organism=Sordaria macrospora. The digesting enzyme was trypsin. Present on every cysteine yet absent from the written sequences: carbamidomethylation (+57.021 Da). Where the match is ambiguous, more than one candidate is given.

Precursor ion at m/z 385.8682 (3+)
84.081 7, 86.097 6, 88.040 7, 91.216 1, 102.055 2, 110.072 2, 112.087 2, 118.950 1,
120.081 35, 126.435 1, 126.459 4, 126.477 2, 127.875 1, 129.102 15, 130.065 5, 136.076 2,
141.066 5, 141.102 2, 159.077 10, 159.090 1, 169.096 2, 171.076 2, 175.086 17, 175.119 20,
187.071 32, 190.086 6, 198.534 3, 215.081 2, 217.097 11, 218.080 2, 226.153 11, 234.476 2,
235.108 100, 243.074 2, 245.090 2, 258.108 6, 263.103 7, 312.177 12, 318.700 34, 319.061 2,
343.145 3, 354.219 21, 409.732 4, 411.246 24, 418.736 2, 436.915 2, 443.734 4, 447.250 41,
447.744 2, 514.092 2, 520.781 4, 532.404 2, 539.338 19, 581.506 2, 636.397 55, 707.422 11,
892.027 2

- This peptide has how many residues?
  10 residues in total.

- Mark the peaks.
  175.119: y1 +R | 312.177: y2 +H | 411.246: y3 +V | 539.338: y4 +K | 636.397: y5 +P | 318.700: y5++ | 707.422: y6 +A | 354.219: y6++ | 418.736: y7++ +E | 447.250: y8++ +G | 520.781: y9++ +F | 263.103: b2 +DF | 409.732: y7-H2O++ | 245.090: b2-H2O | 88.040: a1 | 235.108: a2 | 141.102: internal-AP-CO | 159.077: internal-GE-CO | 169.096: internal-AP | 187.071: internal-GE | 226.153: internal-PK | 258.108: internal-GEA | 84.081: imm(K-NH3) | 102.055: imm(E) | 110.072: imm(H) | 112.087: imm(R-NH3) | 120.081: imm(F)

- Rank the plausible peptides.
  DFGEAPKVHR (confidence 99%)

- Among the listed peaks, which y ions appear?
  y1, y2, y3, y4, y5, y6, y7, y8 and y9.

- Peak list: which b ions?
  b2.

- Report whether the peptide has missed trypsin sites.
  The enzyme failed to cut after K7, giving a count of 1.